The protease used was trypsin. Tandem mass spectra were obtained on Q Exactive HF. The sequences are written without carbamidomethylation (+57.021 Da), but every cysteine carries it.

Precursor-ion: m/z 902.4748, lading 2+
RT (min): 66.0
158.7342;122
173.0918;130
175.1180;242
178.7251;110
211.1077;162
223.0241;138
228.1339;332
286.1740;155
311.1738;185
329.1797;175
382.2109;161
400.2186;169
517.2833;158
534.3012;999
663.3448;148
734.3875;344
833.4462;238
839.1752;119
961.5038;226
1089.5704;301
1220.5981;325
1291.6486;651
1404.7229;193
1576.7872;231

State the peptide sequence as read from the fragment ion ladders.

The 2+ precursor at m/z 902.4748 corresponds to a neutral mass of 1802.935 Da.

y ions, from the C-terminus, starting at water plus a proton (19.018):
y1 175.1180: +156.1002 = R
y 534.3012: +359.1832 = a gap (residues unknown)
y 663.3448: +129.0436 = E
y 734.3875: +71.0427 = A
y 833.4462: +99.0587 = V
y 961.5038: +128.0576 = Q
y 1089.5704: +128.0666 = Q
y 1220.5981: +131.0277 = M
y 1291.6486: +71.0505 = A
y 1404.7229: +113.0743 = L/I
What is left from the last y ion to MH+: 399.22 = a gap (residues unknown)

b series read N-terminus first; origin at a proton (1.007):
b2 228.1339: +227.1266 = possibly A + R, or L/I + N, or Q + V (order not shown)
b3 329.1797: +101.0458 = T
b4 400.2186: +71.0389 = A

Reading, N- to C-terminus: [227.1266 Da]TALAMQQVAE[359.1832 Da]R (unresolved stretches are given as masses). Leu and Ile weigh the same, so both are written L.

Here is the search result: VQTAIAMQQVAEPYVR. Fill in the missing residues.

227.1266 Da is VQ, whose residues add up to 227.127.
359.1832 Da is PYV, whose residues add up to 359.185.
Its calculated mass is 1802.935 Da, and the precursor gives 1802.935.

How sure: 0.99
Assignments: y4 534.3012; y11 1291.6486; y6 734.3875; b2 228.1339; y10 1220.5981; y9 1089.5704; y1 175.1180; y7 833.4462; y14 1576.7872; y8 961.5038; y12 1404.7229; b3-H2O 311.1738; b3 329.1797; b4 400.2186; b2-NH3 211.1077; b4-H2O 382.2109; y4-NH3 517.2833; TAI internal 286.1740; y5 663.3448; TA internal 173.0918